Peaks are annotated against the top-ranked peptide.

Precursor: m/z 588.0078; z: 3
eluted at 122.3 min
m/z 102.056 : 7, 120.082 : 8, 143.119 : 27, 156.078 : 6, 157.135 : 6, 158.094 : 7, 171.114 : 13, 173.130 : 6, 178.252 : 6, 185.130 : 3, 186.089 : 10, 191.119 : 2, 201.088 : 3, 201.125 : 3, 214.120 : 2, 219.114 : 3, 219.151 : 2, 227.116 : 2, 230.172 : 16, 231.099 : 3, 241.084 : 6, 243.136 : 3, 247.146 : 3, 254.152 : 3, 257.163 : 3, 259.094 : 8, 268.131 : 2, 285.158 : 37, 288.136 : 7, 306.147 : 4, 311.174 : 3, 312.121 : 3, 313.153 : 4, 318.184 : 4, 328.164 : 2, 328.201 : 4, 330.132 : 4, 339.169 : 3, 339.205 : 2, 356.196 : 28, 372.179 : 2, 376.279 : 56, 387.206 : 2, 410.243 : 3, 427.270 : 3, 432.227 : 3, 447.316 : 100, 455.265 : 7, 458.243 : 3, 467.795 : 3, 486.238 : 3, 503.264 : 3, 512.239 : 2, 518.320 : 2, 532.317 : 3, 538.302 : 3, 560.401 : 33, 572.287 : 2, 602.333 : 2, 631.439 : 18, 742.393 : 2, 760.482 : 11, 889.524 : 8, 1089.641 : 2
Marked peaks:
| m/z | ion |
|---|---|
| 376.279 | y1 |
| 447.316 | y2 |
| 560.401 | y3 |
| 631.439 | y4 |
| 760.482 | y5 |
| 889.524 | y6 |
| 1089.641 | y8 |
| 171.114 | b2 |
| 285.158 | b3 |
| 356.196 | b4 |
| 455.265 | b5 |
| 602.333 | b6 |
| 268.131 | b3-NH3 |
| 339.169 | b4-NH3 |
| 742.393 | b8-H2O |
| 143.119 | a2 |
| 257.163 | a3 |
| 328.201 | a4 |
| 427.270 | a5 |
| 157.135 | int(AL-CO) |
| 158.094 | int(NA-CO) |
| 173.130 | int(SI-CO) |
| 185.130 | int(AL) |
| 186.089 | int(NA) |
| 191.119 | int(FA-CO) |
| 201.088 | int(EA) |
| 201.125 | int(SI) |
| 214.120 | int(VN) |
| 219.114 | int(FA) |
| 219.151 | int(VF-CO) |
| 231.099 | int(EE-CO) |
| 241.084 | int(EE-H2O) |
| 243.136 | int(IE) |
| 247.146 | int(VF) |
| 259.094 | int(EE) |
| 288.136 | int(FAS-H2O) |
| 306.147 | int(FAS) |
| 312.121 | int(EEA-H2O) |
| 318.184 | int(AVF) |
| 330.132 | int(EEA) |
| 372.179 | int(IEE) |
| 432.227 | int(NAVF) |
| 102.056 | immonium E |
| 120.082 | immonium F |
| 230.172 | intact tag |
Top hit: AVNAVFASIEEALAK(+229.16) (0.99)
Monoisotopic mass: 1760.9875 Da
Intensity explained: 89%
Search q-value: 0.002
Protein: Histone family protein DNA-binding protein (Dhaf_0135, B8FZC1)
Protein's organism: Desulfitobacterium hafniense
Order taken from the database: A1-V2, S8-I9

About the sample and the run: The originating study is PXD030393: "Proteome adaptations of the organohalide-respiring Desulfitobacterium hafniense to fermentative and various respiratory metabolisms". The sample was taken from Desulfitobacterium hafniense DCB-2. Sample details: strain: DCB-2; material: cells; extract: OFF-Gel peptide fraction; fraction: 02. Peptides were generated by digestion with trypsin. MS/MS on Orbitrap Fusion Lumos, fragmentation by HCD.